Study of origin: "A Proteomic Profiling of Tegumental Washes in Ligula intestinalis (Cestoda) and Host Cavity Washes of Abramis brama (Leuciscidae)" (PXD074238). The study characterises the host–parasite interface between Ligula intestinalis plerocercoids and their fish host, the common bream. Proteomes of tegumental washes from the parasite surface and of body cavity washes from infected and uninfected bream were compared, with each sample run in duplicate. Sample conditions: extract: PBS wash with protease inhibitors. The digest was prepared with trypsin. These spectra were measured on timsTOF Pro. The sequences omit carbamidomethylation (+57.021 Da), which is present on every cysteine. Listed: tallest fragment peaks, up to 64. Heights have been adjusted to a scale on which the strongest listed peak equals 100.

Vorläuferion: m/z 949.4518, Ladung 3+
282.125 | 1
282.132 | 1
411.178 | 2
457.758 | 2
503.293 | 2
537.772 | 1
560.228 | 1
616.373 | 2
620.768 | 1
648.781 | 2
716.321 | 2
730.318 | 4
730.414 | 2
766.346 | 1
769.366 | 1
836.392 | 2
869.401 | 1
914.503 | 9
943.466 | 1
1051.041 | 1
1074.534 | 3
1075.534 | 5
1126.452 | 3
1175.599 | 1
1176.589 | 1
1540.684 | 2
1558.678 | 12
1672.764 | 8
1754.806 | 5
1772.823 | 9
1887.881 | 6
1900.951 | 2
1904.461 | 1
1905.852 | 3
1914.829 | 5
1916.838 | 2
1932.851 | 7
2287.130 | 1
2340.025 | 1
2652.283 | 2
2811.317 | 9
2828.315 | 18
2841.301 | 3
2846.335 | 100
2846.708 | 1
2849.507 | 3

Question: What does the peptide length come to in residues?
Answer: The peptide is 25 residues long.

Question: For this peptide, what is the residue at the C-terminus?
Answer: Arginine (R).

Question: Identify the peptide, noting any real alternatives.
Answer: GHAFM[Oxidation]WNEHLGYVLTCPSNLGTGLR
How sure: 95%

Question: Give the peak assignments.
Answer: 503.293 (y5) | 616.373 (y6 +L) | 730.414 (y7 +N) | 914.503 (y9 +PS) | 457.758 (y9 2+) | 1074.534 (y10 +C) | 537.772 (y10 2+) | 1051.041 (y19 2+) | 2287.130 (y20 +W) | 2652.283 (y23 +AFM[Oxidation]) | 560.228 (b5) | 1126.452 (b9) | 648.781 (b11 2+ +LG) | 730.318 (b12 2+ +Y) | 1558.678 (b13 +V) | 836.392 (b14 2+ +L) | 1772.823 (b15 +T) | 1932.851 (b16 +C) | 1540.684 (b13-H2O) | 1754.806 (b15-H2O) | 1914.829 (b16-H2O) | 2846.335 (precursor)

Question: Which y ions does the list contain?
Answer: y5, y6, y7, y9, y10, y19, y20 and y23.

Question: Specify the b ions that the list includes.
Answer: b5, b9, b11, b12, b13, b14, b15 and b16.

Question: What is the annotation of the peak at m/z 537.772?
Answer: What appears at m/z 537.772 is y10 2+, namely the last 10 residues (CPSNLGTGLR), charge 2+.

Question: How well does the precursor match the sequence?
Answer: Calc. m/z 949.4549, error -3.3 ppm.